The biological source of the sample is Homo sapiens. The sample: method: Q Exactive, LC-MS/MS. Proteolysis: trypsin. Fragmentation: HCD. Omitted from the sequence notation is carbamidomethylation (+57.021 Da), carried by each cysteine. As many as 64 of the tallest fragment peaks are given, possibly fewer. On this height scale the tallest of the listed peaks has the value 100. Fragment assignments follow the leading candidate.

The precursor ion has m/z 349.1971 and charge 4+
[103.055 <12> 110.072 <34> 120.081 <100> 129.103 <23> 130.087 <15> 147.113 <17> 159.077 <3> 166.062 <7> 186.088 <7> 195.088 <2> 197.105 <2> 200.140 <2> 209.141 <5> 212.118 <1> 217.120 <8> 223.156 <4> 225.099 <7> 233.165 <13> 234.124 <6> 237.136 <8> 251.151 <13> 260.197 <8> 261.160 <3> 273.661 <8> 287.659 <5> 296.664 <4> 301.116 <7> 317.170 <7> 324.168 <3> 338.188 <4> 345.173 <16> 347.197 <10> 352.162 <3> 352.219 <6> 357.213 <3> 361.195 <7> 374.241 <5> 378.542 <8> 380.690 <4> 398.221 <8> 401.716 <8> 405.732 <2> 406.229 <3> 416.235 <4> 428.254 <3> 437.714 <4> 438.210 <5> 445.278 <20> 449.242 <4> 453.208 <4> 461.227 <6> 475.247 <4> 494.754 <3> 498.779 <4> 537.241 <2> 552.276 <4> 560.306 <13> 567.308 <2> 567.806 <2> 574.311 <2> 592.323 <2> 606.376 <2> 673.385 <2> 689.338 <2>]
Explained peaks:
147.11 y1
260.20 y2
374.24 y3
445.28 y4
560.31 y5
673.39 y6
405.73 y7^2
449.24 y8^2
498.78 y9^2
567.31 y10^2
378.54 y10^3
416.24 y11^3
261.16 b2
398.22 b3
361.20 b6^2
475.25 b8^2
317.17 b8^3
129.10 y1-H2O
130.09 y1-NH3
357.21 y3-NH3
428.25 y4-NH3
233.17 a2
186.09 int. AN
197.11 int. SH-CO
209.14 int. HV-CO
223.16 int. IH-CO
225.10 int. SH
237.14 int. HV
251.15 int. IH
301.12 int. N(deam)AN
324.17 int. HVS
453.21 int. SHLN(deam)
461.23 int. HVSH
110.07 imm H
120.08 imm F
567.81 y10^2 M+1
Peptide: FIHVSHLN(deam)ANIK (very strong)
Chemical formula: C64H100N18O17 | Mass error: +5.7 ppm | Intensity explained: 73% | Backbone bonds with an ion: 11 of 11 | Protein match: NADH dehydrogenase [ubiquinone] 1 alpha subcomplex subunit 9, mitochondrial (NDUFA9, Q16795) | Residues: 164-175 | Taxon: Homo sapiens | Measured neutral mass: 1392.759 Da | Residues whose order the peaks leave open: none